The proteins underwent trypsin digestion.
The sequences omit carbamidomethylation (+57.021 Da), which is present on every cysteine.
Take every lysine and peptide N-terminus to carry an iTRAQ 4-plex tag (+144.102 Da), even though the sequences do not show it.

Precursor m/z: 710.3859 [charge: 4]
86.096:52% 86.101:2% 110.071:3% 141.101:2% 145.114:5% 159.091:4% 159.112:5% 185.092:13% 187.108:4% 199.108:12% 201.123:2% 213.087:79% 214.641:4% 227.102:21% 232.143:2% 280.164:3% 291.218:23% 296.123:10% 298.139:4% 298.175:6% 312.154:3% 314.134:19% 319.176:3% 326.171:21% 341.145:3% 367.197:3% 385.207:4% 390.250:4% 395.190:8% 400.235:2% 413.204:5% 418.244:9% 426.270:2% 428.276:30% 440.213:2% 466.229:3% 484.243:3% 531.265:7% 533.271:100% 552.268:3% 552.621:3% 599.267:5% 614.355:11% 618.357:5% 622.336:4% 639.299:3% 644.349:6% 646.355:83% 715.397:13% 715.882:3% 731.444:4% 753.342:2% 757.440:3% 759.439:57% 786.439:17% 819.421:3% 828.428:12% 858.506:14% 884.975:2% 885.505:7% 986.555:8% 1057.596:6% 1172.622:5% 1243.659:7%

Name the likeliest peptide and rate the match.
SSVDILVPDLPESVADATVATWHK
Match confidence: firm, 99%

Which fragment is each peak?
533.271	b4
646.355	b5
213.087	internal-PD
759.439	b6
86.096	immonium L/I
428.276	y2
291.218	y1
227.102	internal-PE
326.171	internal-PDL
314.134	internal-PES
786.439	y5
858.506	b7
715.397	y4
185.092	internal-PD-28
199.108	internal-PE-28
828.428	y14^2
614.355	y3
296.123	internal-PES-18
418.244	b3
986.555	y7
885.505	y6
1243.659	y10
1057.596	y8
413.204	internal-PESV
599.267	internal-PESVAD
1172.622	y9
618.357	a5
159.112	internal-SV-28
385.207	y5-17^2
731.444	a6
390.250	a3
187.108	internal-SV
622.336	y10^2
159.091	immonium W
214.641	y2^2
319.176	b2
110.071	immonium H
819.421	y14-18^2
484.243	internal-PESVA
552.268	internal-PDLPE
552.621	y14^3
312.154	internal-VPD
639.299	internal-PDLPES
201.123	internal-TV
232.143	b1
400.235	b3-18
884.975	y15^2